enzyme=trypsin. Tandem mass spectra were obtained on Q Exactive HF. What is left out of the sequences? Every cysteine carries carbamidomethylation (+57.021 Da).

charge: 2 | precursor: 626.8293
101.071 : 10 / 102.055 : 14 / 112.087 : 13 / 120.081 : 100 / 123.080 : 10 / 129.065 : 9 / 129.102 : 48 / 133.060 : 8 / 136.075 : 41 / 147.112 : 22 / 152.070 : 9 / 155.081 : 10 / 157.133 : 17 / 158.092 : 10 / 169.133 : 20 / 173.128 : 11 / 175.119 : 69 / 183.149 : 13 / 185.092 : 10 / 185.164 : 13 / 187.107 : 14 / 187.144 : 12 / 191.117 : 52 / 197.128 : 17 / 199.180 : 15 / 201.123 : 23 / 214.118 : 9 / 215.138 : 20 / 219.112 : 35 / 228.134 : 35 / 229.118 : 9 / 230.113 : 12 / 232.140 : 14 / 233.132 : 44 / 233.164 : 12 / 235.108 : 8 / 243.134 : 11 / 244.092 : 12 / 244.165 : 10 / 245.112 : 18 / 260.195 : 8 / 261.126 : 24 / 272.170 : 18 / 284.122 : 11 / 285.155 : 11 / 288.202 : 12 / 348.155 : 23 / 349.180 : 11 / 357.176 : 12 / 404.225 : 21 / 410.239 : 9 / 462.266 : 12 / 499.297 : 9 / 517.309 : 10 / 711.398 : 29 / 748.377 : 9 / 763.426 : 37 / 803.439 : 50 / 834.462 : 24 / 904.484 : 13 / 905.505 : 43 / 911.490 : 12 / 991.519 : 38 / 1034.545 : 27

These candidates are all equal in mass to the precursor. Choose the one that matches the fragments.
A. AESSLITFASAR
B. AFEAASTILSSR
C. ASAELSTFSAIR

(B)
In terms of matched b and y ions, the counts are 2 for A, 11 for B and 3 for C.

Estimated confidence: 0.99
Fragment annotation: 120.081 immonium F | 175.119 y1 | 191.117 a2 | 905.505 y9 | 991.519 b10 | 763.426 y7 | 219.112 b2 | 1034.545 y10 | 834.462 y8 | 348.155 b3 | 102.055 immonium E | 904.484 b9 | 112.087 immonium R-NH3 | 462.266 y4 | 230.113 internal AAS | 349.180 y3 | 158.092 y1-NH3